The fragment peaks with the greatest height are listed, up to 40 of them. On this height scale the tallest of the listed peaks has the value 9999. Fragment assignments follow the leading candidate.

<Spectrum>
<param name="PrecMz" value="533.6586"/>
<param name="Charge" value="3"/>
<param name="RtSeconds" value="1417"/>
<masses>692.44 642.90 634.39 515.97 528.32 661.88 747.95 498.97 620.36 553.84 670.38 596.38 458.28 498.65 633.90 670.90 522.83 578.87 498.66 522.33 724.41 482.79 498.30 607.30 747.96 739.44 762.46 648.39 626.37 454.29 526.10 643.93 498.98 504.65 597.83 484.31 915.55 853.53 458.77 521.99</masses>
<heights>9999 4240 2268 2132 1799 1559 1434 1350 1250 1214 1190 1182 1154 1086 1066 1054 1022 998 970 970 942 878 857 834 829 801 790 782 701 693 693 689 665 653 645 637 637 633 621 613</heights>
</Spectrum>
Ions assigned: {"915.55": "y8+", "458.28": "y8++", "522.33": "y9++", "578.87": "y10++", "642.90": "y11++", "692.44": "y12++", "504.65": "y13+++", "670.38": "b12++", "633.90": "y11-H2O++", "634.39": "y11-NH3++", "747.96": "y13-NH3++", "724.41": "b7-NH3+", "661.88": "b12-NH3++", "498.30": "internal RDLL", "522.83": "y9++ isotope"}
Ranked matches:
1. SQVQLKGRDLLTLK - 90%
Modifications: none
Formula: C70H127N21O21
Error: +1.5 ppm
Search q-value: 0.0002

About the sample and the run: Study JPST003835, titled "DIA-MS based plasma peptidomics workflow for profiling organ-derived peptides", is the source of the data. The biological material was derived from Mus musculus. Enzyme: none (no digestion step). The mass spectrometer used for acquisition was timsTOF HT.